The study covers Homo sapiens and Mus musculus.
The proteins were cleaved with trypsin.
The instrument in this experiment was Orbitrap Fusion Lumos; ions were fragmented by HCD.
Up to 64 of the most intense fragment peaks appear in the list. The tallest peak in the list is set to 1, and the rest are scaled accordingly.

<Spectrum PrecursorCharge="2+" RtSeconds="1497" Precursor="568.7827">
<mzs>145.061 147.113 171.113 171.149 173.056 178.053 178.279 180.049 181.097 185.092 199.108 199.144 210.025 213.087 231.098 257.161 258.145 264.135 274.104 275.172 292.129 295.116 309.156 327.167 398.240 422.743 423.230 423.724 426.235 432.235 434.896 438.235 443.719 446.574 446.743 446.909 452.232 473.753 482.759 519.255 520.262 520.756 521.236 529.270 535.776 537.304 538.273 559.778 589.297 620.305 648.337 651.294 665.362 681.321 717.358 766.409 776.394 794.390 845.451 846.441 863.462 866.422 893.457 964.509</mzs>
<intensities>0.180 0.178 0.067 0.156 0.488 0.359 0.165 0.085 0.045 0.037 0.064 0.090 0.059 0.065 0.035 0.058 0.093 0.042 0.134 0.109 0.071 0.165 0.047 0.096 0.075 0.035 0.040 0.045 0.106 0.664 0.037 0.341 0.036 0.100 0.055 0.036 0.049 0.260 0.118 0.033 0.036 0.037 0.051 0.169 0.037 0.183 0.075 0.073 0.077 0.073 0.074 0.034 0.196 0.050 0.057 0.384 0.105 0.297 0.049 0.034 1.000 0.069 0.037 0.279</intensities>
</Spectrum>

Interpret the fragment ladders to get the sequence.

In neutral form, the 2+ precursor at m/z 568.7827 has a mass of 1135.551 Da.

From the C-terminus, the y series, with water plus one proton (19.018) as its origin:
y1 147.113: +128.095 = K
y2 275.172: +128.059 = Q
y3 438.235: +163.063 = Y
y4 537.304: +99.069 = V
y5 665.362: +128.058 = Q
y6 766.409: +101.047 = T
y7 863.462: +97.053 = P
y8 964.509: +101.047 = T
From the final y ion to the full peptide (MH+): 172.05 = a gap consistent with D + G

From a start of one proton (1.007), the b ions read from the N-terminal end:
b(n) 173.056: +172.049 = a gap consistent with D + G
b(n) 274.104: +101.048 = T

Together the steps give {172.049}TPTQVYQK, with each open stretch written as its mass.

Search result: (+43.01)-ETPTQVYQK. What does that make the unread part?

172.049 = (+43.01)-E (calculated 172.048)
Peptide mass: 1135.551 Da (calculated).

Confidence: 0.90
Marked peaks: 863.462 [y7], 432.235 [y7^2], 173.056 [b1], 766.409 [y6], 438.235 [y3], 964.509 [y8], 473.753 [y8-H2O^2], 665.362 [y5], 537.304 [y4], 145.061 [a1], 147.113 [y1], 274.104 [b2], 482.759 [y8^2], 275.172 [y2], 426.235 [internal-PTQV], 327.167 [internal-PTQ], 258.145 [y2-NH3], 589.297 [internal-PTQVY], 648.337 [y5-NH3], 559.778 [precursor-H2O^2], 292.129 [internal-YQ], 171.113 [internal-TP-CO], 199.108 [internal-TP], 257.161 [y2-H2O], 717.358 [internal-PTQVYQ], 681.321 [b6-H2O], 845.451 [y7-H2O], 309.156 [internal-PTQ-H2O], 181.097 [internal-TP-H2O], 423.724 [y7-NH3^2], 264.135 [internal-YQ-CO], 423.230 [y7-H2O^2], 846.441 [y7-NH3], 519.255 [internal-QVYQ]